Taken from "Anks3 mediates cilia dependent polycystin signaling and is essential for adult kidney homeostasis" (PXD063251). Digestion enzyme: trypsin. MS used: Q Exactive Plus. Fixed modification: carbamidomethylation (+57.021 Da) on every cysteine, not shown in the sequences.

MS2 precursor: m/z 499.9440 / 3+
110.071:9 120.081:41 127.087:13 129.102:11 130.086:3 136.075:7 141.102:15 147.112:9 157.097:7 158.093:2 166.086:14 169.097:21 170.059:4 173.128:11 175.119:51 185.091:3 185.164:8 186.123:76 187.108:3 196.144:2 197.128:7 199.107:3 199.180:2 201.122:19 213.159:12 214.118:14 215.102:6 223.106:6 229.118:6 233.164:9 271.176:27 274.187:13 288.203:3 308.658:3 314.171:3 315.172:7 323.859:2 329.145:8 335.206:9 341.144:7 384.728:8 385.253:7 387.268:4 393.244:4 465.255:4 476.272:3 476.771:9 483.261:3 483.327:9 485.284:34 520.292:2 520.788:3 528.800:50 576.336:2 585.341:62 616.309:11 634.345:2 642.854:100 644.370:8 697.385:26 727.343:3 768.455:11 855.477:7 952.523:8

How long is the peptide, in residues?
It contains 13 residues.

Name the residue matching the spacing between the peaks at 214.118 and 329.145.
The residue mass of aspartate (D) is 115.027, which matches the gap of 115.027.

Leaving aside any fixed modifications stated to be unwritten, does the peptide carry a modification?
No reportable modification.

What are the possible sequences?
NVDISPSPFRPLR
Confidence in the match: 0.99

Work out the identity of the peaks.
imm F = 120.081; int SP-CO = 157.097; y1-NH3 = 158.093; int IS-CO = 173.128; y1 = 175.119; int SP = 185.091; a2 = 186.123; int VD-CO = 187.108; int IS = 201.122; b2 = 214.118; int VD = 215.102; int DI = 229.118; y2-NH3 = 271.176; y2 = 288.203; b3 = 329.145; y6-NH3 2+ = 384.728; y3 = 385.253; y6 2+ = 393.244; y8-NH3 2+ = 476.771; y8 2+ = 485.284; y9 2+ = 528.800; y10-H2O 2+ = 576.336; y10 2+ = 585.341; y11-NH3 2+ = 634.345; y11 2+ = 642.854; y6-NH3 = 768.455; y7-NH3 = 855.477

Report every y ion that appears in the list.
y1, y2, y3, y6, y8, y9, y10 and y11.

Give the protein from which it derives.
Toll-like receptor 3 (Tlr3, Q99MB1), residues 495 to 507.